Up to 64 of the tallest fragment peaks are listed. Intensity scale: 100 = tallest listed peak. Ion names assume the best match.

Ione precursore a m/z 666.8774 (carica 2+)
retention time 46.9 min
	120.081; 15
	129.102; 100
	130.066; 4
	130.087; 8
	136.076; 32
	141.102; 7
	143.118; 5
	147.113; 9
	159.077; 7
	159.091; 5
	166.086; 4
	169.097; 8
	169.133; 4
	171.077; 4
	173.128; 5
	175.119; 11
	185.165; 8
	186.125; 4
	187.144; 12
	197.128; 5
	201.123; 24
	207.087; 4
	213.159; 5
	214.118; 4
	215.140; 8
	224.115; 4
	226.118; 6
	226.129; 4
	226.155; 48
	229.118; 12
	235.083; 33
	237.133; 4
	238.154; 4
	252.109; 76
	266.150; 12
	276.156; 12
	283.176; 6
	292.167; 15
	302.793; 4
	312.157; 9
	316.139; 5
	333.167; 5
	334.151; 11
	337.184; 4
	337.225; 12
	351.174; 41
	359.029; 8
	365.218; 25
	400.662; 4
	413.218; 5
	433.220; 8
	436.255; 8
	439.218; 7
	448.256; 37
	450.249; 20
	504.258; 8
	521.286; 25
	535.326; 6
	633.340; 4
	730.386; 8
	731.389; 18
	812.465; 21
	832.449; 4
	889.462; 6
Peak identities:
| m/z | ion |
|---|---|
| 166.09 | y1 |
| 448.26 | y4 |
| 812.47 | y8 |
| 252.11 | b2 |
| 351.17 | b3 |
| 450.25 | b4 |
| 521.29 | b5 |
| 235.08 | b2-NH3 |
| 333.17 | b3-H2O |
| 334.15 | b3-NH3 |
| 433.22 | b4-NH3 |
| 504.26 | b5-NH3 |
| 224.12 | a2 |
| 266.15 | int APP |
| 283.18 | int PKG |
| 337.18 | int APPA |
| 365.22 | int VAPP |
| 120.08 | imm F |
Peptide call: NHVVAPPAVPKGF
Assignment confidence: 98%
Modifications: none
Chemical formula: C63H97N17O15
Precursor mass error: +3.9 ppm
Bond coverage: 6 of 12
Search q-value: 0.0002
Protein: GPI anchored protein, putative (AFUA_4G09600, Q4WPK6)
Precursor neutral mass: 1331.740 Da
Peptide ends: one end was not made by the enzyme

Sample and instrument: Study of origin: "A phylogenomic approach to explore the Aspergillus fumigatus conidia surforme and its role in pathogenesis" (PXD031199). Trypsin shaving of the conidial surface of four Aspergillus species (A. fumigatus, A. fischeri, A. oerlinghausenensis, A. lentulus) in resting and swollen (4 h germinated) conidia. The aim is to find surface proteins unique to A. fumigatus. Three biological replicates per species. Sample details: material: conidial surface peptides (trypsin shaving); medium: potato dextrose agar. Cleaved with trypsin. The mass spectrometer used for acquisition was Q Exactive HF.